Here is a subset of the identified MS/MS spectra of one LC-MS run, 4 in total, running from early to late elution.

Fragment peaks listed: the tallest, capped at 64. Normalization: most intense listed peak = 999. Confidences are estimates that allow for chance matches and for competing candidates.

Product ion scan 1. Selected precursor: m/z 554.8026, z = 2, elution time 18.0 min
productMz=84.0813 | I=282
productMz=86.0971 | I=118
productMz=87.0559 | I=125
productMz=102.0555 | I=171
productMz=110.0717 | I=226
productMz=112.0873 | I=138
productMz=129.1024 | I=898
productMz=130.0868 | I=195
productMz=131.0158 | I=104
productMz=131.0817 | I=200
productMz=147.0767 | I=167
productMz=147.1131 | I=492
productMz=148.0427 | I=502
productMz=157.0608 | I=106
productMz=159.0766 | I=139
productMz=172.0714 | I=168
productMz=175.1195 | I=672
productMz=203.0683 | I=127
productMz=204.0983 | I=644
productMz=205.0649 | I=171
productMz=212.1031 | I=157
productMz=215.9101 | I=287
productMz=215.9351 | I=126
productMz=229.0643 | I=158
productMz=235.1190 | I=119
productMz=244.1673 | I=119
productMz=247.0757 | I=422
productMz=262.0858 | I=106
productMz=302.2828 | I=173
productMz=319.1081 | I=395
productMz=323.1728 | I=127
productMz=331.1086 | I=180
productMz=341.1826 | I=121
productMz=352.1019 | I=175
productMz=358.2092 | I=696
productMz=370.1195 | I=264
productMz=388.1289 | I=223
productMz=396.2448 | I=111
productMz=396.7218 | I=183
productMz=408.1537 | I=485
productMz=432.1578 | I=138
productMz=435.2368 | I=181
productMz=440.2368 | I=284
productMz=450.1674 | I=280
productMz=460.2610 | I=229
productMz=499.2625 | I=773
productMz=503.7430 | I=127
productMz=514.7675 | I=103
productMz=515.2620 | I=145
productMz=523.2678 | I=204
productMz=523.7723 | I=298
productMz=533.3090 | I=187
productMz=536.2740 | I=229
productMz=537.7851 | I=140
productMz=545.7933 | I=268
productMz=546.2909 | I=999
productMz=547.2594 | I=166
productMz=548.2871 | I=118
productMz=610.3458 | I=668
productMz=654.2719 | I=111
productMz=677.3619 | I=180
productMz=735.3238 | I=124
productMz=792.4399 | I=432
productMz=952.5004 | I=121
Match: RINDHVAQR
How sure: probable
Theoretical neutral mass: 1107.5897 Da | Order not shown by the fragments: I2-D4, H5-Q8
What each peak is:
productMz=84.0813 | I=282 | annotation=n/a
productMz=86.0971 | I=118 | annotation=immonium L/I
productMz=87.0559 | I=125 | annotation=immonium N
productMz=102.0555 | I=171 | annotation=n/a
productMz=110.0717 | I=226 | annotation=immonium H
productMz=112.0873 | I=138 | annotation=immonium R-NH3
productMz=129.1024 | I=898 | annotation=n/a
productMz=130.0868 | I=195 | annotation=n/a
productMz=131.0158 | I=104 | annotation=n/a
productMz=131.0817 | I=200 | annotation=n/a
productMz=147.0767 | I=167 | annotation=n/a
productMz=147.1131 | I=492 | annotation=n/a
productMz=148.0427 | I=502 | annotation=n/a
productMz=157.0608 | I=106 | annotation=n/a
productMz=159.0766 | I=139 | annotation=n/a
productMz=172.0714 | I=168 | annotation=n/a
productMz=175.1195 | I=672 | annotation=y1
productMz=203.0683 | I=127 | annotation=n/a
productMz=204.0983 | I=644 | annotation=n/a
productMz=205.0649 | I=171 | annotation=n/a
productMz=212.1031 | I=157 | annotation=n/a
productMz=215.9101 | I=287 | annotation=n/a
productMz=215.9351 | I=126 | annotation=n/a
productMz=229.0643 | I=158 | annotation=n/a
productMz=235.1190 | I=119 | annotation=n/a
productMz=244.1673 | I=119 | annotation=n/a
productMz=247.0757 | I=422 | annotation=n/a
productMz=262.0858 | I=106 | annotation=n/a
productMz=302.2828 | I=173 | annotation=n/a
productMz=319.1081 | I=395 | annotation=n/a
productMz=323.1728 | I=127 | annotation=n/a
productMz=331.1086 | I=180 | annotation=n/a
productMz=341.1826 | I=121 | annotation=n/a
productMz=352.1019 | I=175 | annotation=n/a
productMz=358.2092 | I=696 | annotation=n/a
productMz=370.1195 | I=264 | annotation=n/a
productMz=388.1289 | I=223 | annotation=n/a
productMz=396.2448 | I=111 | annotation=n/a
productMz=396.7218 | I=183 | annotation=n/a
productMz=408.1537 | I=485 | annotation=n/a
productMz=432.1578 | I=138 | annotation=n/a
productMz=435.2368 | I=181 | annotation=n/a
productMz=440.2368 | I=284 | annotation=n/a
productMz=450.1674 | I=280 | annotation=n/a
productMz=460.2610 | I=229 | annotation=n/a
productMz=499.2625 | I=773 | annotation=b4
productMz=503.7430 | I=127 | annotation=n/a
productMz=514.7675 | I=103 | annotation=n/a
productMz=515.2620 | I=145 | annotation=n/a
productMz=523.2678 | I=204 | annotation=n/a
productMz=523.7723 | I=298 | annotation=n/a
productMz=533.3090 | I=187 | annotation=n/a
productMz=536.2740 | I=229 | annotation=n/a
productMz=537.7851 | I=140 | annotation=n/a
productMz=545.7933 | I=268 | annotation=prec-H2O 2+
productMz=546.2909 | I=999 | annotation=prec-NH3 2+
productMz=547.2594 | I=166 | annotation=n/a
productMz=548.2871 | I=118 | annotation=n/a
productMz=610.3458 | I=668 | annotation=y5
productMz=654.2719 | I=111 | annotation=n/a
productMz=677.3619 | I=180 | annotation=n/a
productMz=735.3238 | I=124 | annotation=n/a
productMz=792.4399 | I=432 | annotation=n/a
productMz=952.5004 | I=121 | annotation=y8

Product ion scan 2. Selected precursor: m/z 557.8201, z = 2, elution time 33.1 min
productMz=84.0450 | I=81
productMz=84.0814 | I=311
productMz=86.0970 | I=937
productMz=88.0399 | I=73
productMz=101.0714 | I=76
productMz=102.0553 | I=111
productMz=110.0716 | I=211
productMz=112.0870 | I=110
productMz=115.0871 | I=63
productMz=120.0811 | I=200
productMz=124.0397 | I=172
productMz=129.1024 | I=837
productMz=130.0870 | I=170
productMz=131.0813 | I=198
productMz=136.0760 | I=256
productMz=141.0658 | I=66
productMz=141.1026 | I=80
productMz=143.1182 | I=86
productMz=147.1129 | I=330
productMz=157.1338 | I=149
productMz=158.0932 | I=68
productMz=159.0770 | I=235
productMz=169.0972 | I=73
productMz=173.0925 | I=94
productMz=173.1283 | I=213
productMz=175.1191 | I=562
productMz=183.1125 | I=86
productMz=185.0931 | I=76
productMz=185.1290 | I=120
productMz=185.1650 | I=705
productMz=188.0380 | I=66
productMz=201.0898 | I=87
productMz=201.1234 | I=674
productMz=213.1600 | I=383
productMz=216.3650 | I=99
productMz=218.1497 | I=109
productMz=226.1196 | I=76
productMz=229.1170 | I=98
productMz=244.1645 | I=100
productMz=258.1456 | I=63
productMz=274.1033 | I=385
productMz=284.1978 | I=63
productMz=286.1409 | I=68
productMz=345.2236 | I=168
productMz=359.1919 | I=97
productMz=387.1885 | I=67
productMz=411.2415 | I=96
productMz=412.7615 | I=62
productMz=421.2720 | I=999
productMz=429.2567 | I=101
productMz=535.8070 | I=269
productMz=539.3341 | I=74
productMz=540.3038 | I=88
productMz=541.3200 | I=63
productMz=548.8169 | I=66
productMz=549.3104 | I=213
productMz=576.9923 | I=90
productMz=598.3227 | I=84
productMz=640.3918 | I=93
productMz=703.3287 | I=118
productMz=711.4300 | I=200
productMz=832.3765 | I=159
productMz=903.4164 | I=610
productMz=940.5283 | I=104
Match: TGDIAVRLNR
How sure: probable
Theoretical neutral mass: 1113.6255 Da | Order not shown by the fragments: T1-G2, A5-N9
What each peak is:
productMz=84.0450 | I=81 | annotation=n/a
productMz=84.0814 | I=311 | annotation=n/a
productMz=86.0970 | I=937 | annotation=immonium L/I
productMz=88.0399 | I=73 | annotation=immonium D
productMz=101.0714 | I=76 | annotation=n/a
productMz=102.0553 | I=111 | annotation=n/a
productMz=110.0716 | I=211 | annotation=n/a
productMz=112.0870 | I=110 | annotation=immonium R-NH3
productMz=115.0871 | I=63 | annotation=n/a
productMz=120.0811 | I=200 | annotation=n/a
productMz=124.0397 | I=172 | annotation=n/a
productMz=129.1024 | I=837 | annotation=n/a
productMz=130.0870 | I=170 | annotation=n/a
productMz=131.0813 | I=198 | annotation=a2
productMz=136.0760 | I=256 | annotation=n/a
productMz=141.0658 | I=66 | annotation=b2-H2O
productMz=141.1026 | I=80 | annotation=n/a
productMz=143.1182 | I=86 | annotation=n/a
productMz=147.1129 | I=330 | annotation=n/a
productMz=157.1338 | I=149 | annotation=n/a
productMz=158.0932 | I=68 | annotation=y1-NH3
productMz=159.0770 | I=235 | annotation=b2
productMz=169.0972 | I=73 | annotation=n/a
productMz=173.0925 | I=94 | annotation=n/a
productMz=173.1283 | I=213 | annotation=n/a
productMz=175.1191 | I=562 | annotation=y1
productMz=183.1125 | I=86 | annotation=n/a
productMz=185.0931 | I=76 | annotation=n/a
productMz=185.1290 | I=120 | annotation=n/a
productMz=185.1650 | I=705 | annotation=n/a
productMz=188.0380 | I=66 | annotation=n/a
productMz=201.0898 | I=87 | annotation=n/a
productMz=201.1234 | I=674 | annotation=n/a
productMz=213.1600 | I=383 | annotation=n/a
productMz=216.3650 | I=99 | annotation=n/a
productMz=218.1497 | I=109 | annotation=n/a
productMz=226.1196 | I=76 | annotation=n/a
productMz=229.1170 | I=98 | annotation=n/a
productMz=244.1645 | I=100 | annotation=n/a
productMz=258.1456 | I=63 | annotation=n/a
productMz=274.1033 | I=385 | annotation=b3
productMz=284.1978 | I=63 | annotation=n/a
productMz=286.1409 | I=68 | annotation=int(GDI)
productMz=345.2236 | I=168 | annotation=n/a
productMz=359.1919 | I=97 | annotation=a4
productMz=387.1885 | I=67 | annotation=b4
productMz=411.2415 | I=96 | annotation=n/a
productMz=412.7615 | I=62 | annotation=y7-NH3 2+
productMz=421.2720 | I=999 | annotation=y7 2+
productMz=429.2567 | I=101 | annotation=n/a
productMz=535.8070 | I=269 | annotation=n/a
productMz=539.3341 | I=74 | annotation=n/a
productMz=540.3038 | I=88 | annotation=n/a
productMz=541.3200 | I=63 | annotation=y4-NH3
productMz=548.8169 | I=66 | annotation=prec-H2O 2+
productMz=549.3104 | I=213 | annotation=prec-NH3 2+
productMz=576.9923 | I=90 | annotation=n/a
productMz=598.3227 | I=84 | annotation=n/a
productMz=640.3918 | I=93 | annotation=y5-NH3
productMz=703.3287 | I=118 | annotation=n/a
productMz=711.4300 | I=200 | annotation=y6-NH3
productMz=832.3765 | I=159 | annotation=n/a
productMz=903.4164 | I=610 | annotation=n/a
productMz=940.5283 | I=104 | annotation=b9
Looks chimeric with: VLAEENDGIR (2+, m/z 558.29): b2 213.1600, b3 284.1978, y3 345.2236, y7 832.3765, y8 903.4164

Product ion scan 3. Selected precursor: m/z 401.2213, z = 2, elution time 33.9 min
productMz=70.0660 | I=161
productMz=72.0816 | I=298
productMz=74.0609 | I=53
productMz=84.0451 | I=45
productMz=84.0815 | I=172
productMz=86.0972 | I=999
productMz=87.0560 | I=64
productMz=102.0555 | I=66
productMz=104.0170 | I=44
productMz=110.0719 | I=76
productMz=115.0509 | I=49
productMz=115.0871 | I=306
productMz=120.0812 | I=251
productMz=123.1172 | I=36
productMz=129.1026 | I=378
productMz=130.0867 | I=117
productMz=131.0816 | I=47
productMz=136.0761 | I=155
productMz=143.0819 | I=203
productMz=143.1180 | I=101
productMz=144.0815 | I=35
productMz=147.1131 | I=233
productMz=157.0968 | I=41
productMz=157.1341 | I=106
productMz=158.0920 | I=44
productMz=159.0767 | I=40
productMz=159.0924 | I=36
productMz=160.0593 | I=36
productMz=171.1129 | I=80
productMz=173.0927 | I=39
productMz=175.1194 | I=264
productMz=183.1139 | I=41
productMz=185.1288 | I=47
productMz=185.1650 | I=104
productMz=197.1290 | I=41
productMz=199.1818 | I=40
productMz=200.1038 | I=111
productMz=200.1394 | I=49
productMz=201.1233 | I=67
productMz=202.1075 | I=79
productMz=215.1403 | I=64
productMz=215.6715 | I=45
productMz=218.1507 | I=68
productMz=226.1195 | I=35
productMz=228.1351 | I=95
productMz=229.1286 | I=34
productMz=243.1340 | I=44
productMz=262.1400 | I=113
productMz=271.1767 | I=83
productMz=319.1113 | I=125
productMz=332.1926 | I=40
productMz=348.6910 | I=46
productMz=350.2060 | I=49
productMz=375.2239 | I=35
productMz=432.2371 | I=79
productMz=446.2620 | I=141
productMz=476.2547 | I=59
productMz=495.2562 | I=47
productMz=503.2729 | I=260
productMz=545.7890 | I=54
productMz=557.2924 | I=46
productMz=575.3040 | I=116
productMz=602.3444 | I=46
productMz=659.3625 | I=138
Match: AAGVAWAR
How sure: confident
Theoretical neutral mass: 800.4293 Da | Order not shown by the fragments: W6-A7
What each peak is:
productMz=70.0660 | I=161 | annotation=n/a
productMz=72.0816 | I=298 | annotation=immonium V
productMz=74.0609 | I=53 | annotation=n/a
productMz=84.0451 | I=45 | annotation=n/a
productMz=84.0815 | I=172 | annotation=n/a
productMz=86.0972 | I=999 | annotation=n/a
productMz=87.0560 | I=64 | annotation=n/a
productMz=102.0555 | I=66 | annotation=n/a
productMz=104.0170 | I=44 | annotation=n/a
productMz=110.0719 | I=76 | annotation=n/a
productMz=115.0509 | I=49 | annotation=n/a
productMz=115.0871 | I=306 | annotation=a2
productMz=120.0812 | I=251 | annotation=n/a
productMz=123.1172 | I=36 | annotation=n/a
productMz=129.1026 | I=378 | annotation=n/a
productMz=130.0867 | I=117 | annotation=n/a
productMz=131.0816 | I=47 | annotation=n/a
productMz=136.0761 | I=155 | annotation=n/a
productMz=143.0819 | I=203 | annotation=b2
productMz=143.1180 | I=101 | annotation=n/a
productMz=144.0815 | I=35 | annotation=n/a
productMz=147.1131 | I=233 | annotation=n/a
productMz=157.0968 | I=41 | annotation=n/a
productMz=157.1341 | I=106 | annotation=n/a
productMz=158.0920 | I=44 | annotation=y1-NH3
productMz=159.0767 | I=40 | annotation=n/a
productMz=159.0924 | I=36 | annotation=immonium W
productMz=160.0593 | I=36 | annotation=n/a
productMz=171.1129 | I=80 | annotation=n/a
productMz=173.0927 | I=39 | annotation=n/a
productMz=175.1194 | I=264 | annotation=y1
productMz=183.1139 | I=41 | annotation=n/a
productMz=185.1288 | I=47 | annotation=n/a
productMz=185.1650 | I=104 | annotation=n/a
productMz=197.1290 | I=41 | annotation=n/a
productMz=199.1818 | I=40 | annotation=n/a
productMz=200.1038 | I=111 | annotation=b3
productMz=200.1394 | I=49 | annotation=n/a
productMz=201.1233 | I=67 | annotation=n/a
productMz=202.1075 | I=79 | annotation=n/a
productMz=215.1403 | I=64 | annotation=n/a
productMz=215.6715 | I=45 | annotation=n/a
productMz=218.1507 | I=68 | annotation=n/a
productMz=226.1195 | I=35 | annotation=n/a
productMz=228.1351 | I=95 | annotation=int(AGV)
productMz=229.1286 | I=34 | annotation=y2-NH3
productMz=243.1340 | I=44 | annotation=n/a
productMz=262.1400 | I=113 | annotation=n/a
productMz=271.1767 | I=83 | annotation=n/a
productMz=319.1113 | I=125 | annotation=n/a
productMz=332.1926 | I=40 | annotation=n/a
productMz=348.6910 | I=46 | annotation=n/a
productMz=350.2060 | I=49 | annotation=n/a
productMz=375.2239 | I=35 | annotation=n/a
productMz=432.2371 | I=79 | annotation=y3
productMz=446.2620 | I=141 | annotation=n/a
productMz=476.2547 | I=59 | annotation=n/a
productMz=495.2562 | I=47 | annotation=n/a
productMz=503.2729 | I=260 | annotation=y4
productMz=545.7890 | I=54 | annotation=n/a
productMz=557.2924 | I=46 | annotation=n/a
productMz=575.3040 | I=116 | annotation=n/a
productMz=602.3444 | I=46 | annotation=y5
productMz=659.3625 | I=138 | annotation=y6

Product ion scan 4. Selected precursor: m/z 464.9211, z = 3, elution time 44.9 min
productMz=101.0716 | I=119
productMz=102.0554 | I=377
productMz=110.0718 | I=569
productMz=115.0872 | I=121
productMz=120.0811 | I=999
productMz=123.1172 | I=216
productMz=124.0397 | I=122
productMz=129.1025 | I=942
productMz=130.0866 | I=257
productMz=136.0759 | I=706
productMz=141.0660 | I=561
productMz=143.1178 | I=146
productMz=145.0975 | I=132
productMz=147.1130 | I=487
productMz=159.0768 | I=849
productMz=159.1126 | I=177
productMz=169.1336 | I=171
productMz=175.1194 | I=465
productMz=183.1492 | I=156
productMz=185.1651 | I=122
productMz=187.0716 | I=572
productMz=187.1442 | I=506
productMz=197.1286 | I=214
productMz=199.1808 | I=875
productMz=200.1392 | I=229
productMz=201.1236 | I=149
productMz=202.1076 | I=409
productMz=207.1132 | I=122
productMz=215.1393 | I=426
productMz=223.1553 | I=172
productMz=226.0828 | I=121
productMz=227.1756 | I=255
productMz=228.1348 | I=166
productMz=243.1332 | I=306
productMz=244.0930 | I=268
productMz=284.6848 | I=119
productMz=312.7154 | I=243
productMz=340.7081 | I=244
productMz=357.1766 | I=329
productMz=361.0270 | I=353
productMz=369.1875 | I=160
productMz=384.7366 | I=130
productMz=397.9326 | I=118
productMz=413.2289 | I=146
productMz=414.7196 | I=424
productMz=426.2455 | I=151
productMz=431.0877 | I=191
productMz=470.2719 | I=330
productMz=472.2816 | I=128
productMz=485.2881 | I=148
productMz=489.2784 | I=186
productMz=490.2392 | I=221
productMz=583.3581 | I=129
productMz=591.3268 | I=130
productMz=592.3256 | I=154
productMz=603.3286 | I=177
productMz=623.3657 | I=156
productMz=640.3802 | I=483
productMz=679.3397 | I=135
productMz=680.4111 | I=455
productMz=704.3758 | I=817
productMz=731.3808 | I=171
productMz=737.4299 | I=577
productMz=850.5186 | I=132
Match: GEIENLGPISHVK
How sure: confident
Theoretical neutral mass: 1391.7409 Da | Order not shown by the fragments: G1-E2, I3-N5, S10-V12
What each peak is:
productMz=101.0716 | I=119 | annotation=n/a
productMz=102.0554 | I=377 | annotation=immonium E
productMz=110.0718 | I=569 | annotation=immonium H
productMz=115.0872 | I=121 | annotation=n/a
productMz=120.0811 | I=999 | annotation=n/a
productMz=123.1172 | I=216 | annotation=n/a
productMz=124.0397 | I=122 | annotation=n/a
productMz=129.1025 | I=942 | annotation=y1-H2O
productMz=130.0866 | I=257 | annotation=y1-NH3
productMz=136.0759 | I=706 | annotation=n/a
productMz=141.0660 | I=561 | annotation=n/a
productMz=143.1178 | I=146 | annotation=n/a
productMz=145.0975 | I=132 | annotation=n/a
productMz=147.1130 | I=487 | annotation=y1
productMz=159.0768 | I=849 | annotation=a2
productMz=159.1126 | I=177 | annotation=n/a
productMz=169.1336 | I=171 | annotation=n/a
productMz=175.1194 | I=465 | annotation=n/a
productMz=183.1492 | I=156 | annotation=n/a
productMz=185.1651 | I=122 | annotation=n/a
productMz=187.0716 | I=572 | annotation=b2
productMz=187.1442 | I=506 | annotation=n/a
productMz=197.1286 | I=214 | annotation=n/a
productMz=199.1808 | I=875 | annotation=n/a
productMz=200.1392 | I=229 | annotation=n/a
productMz=201.1236 | I=149 | annotation=n/a
productMz=202.1076 | I=409 | annotation=n/a
productMz=207.1132 | I=122 | annotation=n/a
productMz=215.1393 | I=426 | annotation=n/a
productMz=223.1553 | I=172 | annotation=n/a
productMz=226.0828 | I=121 | annotation=n/a
productMz=227.1756 | I=255 | annotation=n/a
productMz=228.1348 | I=166 | annotation=n/a
productMz=243.1332 | I=306 | annotation=n/a
productMz=244.0930 | I=268 | annotation=n/a
productMz=284.6848 | I=119 | annotation=n/a
productMz=312.7154 | I=243 | annotation=n/a
productMz=340.7081 | I=244 | annotation=y6 2+
productMz=357.1766 | I=329 | annotation=int(IEN)
productMz=361.0270 | I=353 | annotation=n/a
productMz=369.1875 | I=160 | annotation=n/a
productMz=384.7366 | I=130 | annotation=n/a
productMz=397.9326 | I=118 | annotation=n/a
productMz=413.2289 | I=146 | annotation=n/a
productMz=414.7196 | I=424 | annotation=n/a
productMz=426.2455 | I=151 | annotation=n/a
productMz=431.0877 | I=191 | annotation=n/a
productMz=470.2719 | I=330 | annotation=y4
productMz=472.2816 | I=128 | annotation=n/a
productMz=485.2881 | I=148 | annotation=n/a
productMz=489.2784 | I=186 | annotation=n/a
productMz=490.2392 | I=221 | annotation=n/a
productMz=583.3581 | I=129 | annotation=y5
productMz=591.3268 | I=130 | annotation=n/a
productMz=592.3256 | I=154 | annotation=n/a
productMz=603.3286 | I=177 | annotation=n/a
productMz=623.3657 | I=156 | annotation=n/a
productMz=640.3802 | I=483 | annotation=n/a
productMz=679.3397 | I=135 | annotation=n/a
productMz=680.4111 | I=455 | annotation=y6
productMz=704.3758 | I=817 | annotation=n/a
productMz=731.3808 | I=171 | annotation=n/a
productMz=737.4299 | I=577 | annotation=y7
productMz=850.5186 | I=132 | annotation=y8

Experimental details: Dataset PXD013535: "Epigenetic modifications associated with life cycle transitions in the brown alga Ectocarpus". The sample analysed here came from Ectocarpus siliculosus. The sample: strain: Ec32; material: histones from isolated nuclei; extract: acid-extracted histones, SDS-PAGE gel band, protease digest. Enzyme used for proteolysis: trypsin. MS2 spectra: HCD, acquired on Q Exactive HF-X.